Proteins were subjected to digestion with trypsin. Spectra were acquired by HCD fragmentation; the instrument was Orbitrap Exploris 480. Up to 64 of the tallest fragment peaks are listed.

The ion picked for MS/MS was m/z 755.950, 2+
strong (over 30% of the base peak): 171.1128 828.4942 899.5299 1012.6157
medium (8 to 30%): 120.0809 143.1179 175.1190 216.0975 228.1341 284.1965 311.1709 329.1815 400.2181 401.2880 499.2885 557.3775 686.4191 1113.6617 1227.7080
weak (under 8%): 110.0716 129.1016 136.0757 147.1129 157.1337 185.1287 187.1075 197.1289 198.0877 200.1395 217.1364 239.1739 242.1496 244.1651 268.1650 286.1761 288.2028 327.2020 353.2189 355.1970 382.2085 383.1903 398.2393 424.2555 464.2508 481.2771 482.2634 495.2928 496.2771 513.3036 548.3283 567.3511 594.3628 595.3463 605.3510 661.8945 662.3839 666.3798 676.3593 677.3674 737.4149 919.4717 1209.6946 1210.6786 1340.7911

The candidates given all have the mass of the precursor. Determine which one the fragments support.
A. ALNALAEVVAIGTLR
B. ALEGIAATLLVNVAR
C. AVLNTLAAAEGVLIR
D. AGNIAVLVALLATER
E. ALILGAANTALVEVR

The peptide is AVLNTLAAAEGVLIR (C).

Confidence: 99%
Fragment matches:
143.1179	a2
157.1337	LA-CO internal
171.1128	b2
175.1190	y1
185.1287	LA internal
198.0877	NT-H2O internal
200.1395	LN-CO internal
216.0975	NT internal
228.1341	LN internal
268.1650	TLA-H2O internal
284.1965	b3
286.1761	TLA internal
288.2028	y2
311.1709	LNT-H2O internal
327.2020	VLN internal
329.1815	LNT internal
398.2393	b4
400.2181	NTLA internal
401.2880	y3
481.2771	b5-H2O
482.2634	b5-NH3
499.2885	b5
548.3283	y11-H2O++
557.3775	y5
594.3628	b6-H2O
595.3463	b6-NH3
605.3510	y12-H2O++
661.8945	y13-H2O++
662.3839	y13-NH3++
666.3798	b7-NH3
686.4191	y6
737.4149	b8-NH3
828.4942	y8
899.5299	y9
1012.6157	y10
1113.6617	y11
1209.6946	y12-H2O
1210.6786	y12-NH3
1227.7080	y12
1340.7911	y13